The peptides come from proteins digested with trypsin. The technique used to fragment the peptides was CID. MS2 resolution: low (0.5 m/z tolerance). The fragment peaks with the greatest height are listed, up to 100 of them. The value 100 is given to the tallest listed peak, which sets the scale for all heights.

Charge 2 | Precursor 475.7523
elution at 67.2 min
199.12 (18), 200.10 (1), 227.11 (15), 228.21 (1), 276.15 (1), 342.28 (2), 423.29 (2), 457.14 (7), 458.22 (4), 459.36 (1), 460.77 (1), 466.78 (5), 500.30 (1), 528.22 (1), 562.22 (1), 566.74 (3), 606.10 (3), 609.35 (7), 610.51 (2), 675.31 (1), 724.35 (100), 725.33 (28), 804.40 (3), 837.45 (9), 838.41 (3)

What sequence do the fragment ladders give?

Precursor (2+) at m/z 475.7523: neutral mass 949.490 Da.

y series, C-terminal end first, starting from the mass of water plus a proton (19.018):
y2 276.15: +257.13 = possibly A + W, or E + K/Q, or R + T (order not shown)
y3 423.29: +147.14 = F
y4 609.35: +186.06 = W
y5 724.35: +115.00 = D
y6 837.45: +113.10 = L/I
From the final y ion to the full peptide (MH+): 113.05 = L/I

b ions: N-terminus first, starting mass one proton (1.007):
b2 227.11: +226.10 = possibly E + P, or L/I + L/I (order not shown)
b3 342.28: +115.17 = D
b 804.40: +462.12 = residues not identified by this step
From the final b ion to the whole peptide (MH+ minus water): 128.09 = K/Q

From b 804.40, y 276.15 and the neutral mass: 129.05 = E

The peptide matched here is LLDWFEK; its mass is calculated as 949.491 Da. The masses do not tell L from I or K from Q, so that choice is not read from the ladders.

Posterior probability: 0.99
Fragment ions:
199.12  a2
227.11  b2
276.15  y2
342.28  b3
423.29  y3
466.78  prec-H2O^2
609.35  y4
610.51  y4 13C
724.35  y5
725.33  y5 13C
804.40  b6
837.45  y6
838.41  y6 13C